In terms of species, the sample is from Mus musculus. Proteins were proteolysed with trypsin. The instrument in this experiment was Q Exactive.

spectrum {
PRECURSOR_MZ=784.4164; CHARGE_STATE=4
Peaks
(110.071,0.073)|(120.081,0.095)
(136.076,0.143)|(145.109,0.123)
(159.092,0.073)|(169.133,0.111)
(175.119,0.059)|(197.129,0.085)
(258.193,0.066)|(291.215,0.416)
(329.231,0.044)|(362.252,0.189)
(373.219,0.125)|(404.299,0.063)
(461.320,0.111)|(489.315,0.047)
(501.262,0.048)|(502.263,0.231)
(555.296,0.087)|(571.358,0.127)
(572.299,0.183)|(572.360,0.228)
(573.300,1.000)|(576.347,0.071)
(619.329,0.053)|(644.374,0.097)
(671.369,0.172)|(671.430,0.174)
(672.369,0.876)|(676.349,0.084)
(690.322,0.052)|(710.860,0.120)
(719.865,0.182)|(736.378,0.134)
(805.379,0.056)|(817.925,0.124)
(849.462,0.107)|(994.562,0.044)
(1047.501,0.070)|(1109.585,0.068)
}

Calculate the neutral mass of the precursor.
Using (m/z − 1.00728) × 4, the mass is 3133.636 Da.

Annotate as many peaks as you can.
136.076: immonium Y, 145.109: cleaved tag, 159.092: immonium W, 291.215: y1, 362.252: y2, 461.320: y3, 555.296: b6^2+, 572.299: y9-NH3^2+, 576.347: y4, 619.329: b7^2+, 676.349: b8^2+, 710.860: b9-H2O^2+, 719.865: b9^2+, 736.378: y5, 817.925: b11^2+, 849.462: y6, 994.562: b5, 1109.585: b6

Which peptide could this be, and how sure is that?
(+144.10)-YK(+144.10)EWVDQNSPVLLNDPVLC(+57.02)DVAK(+144.10) 99%

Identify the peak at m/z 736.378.
m/z 736.378: y5, the last 5 residues (CDVAK), charge 1+.

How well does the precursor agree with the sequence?
The error is -3.8 ppm relative to the theoretical m/z of 784.4194.

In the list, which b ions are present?
b5, b6, b7, b8, b9 and b11.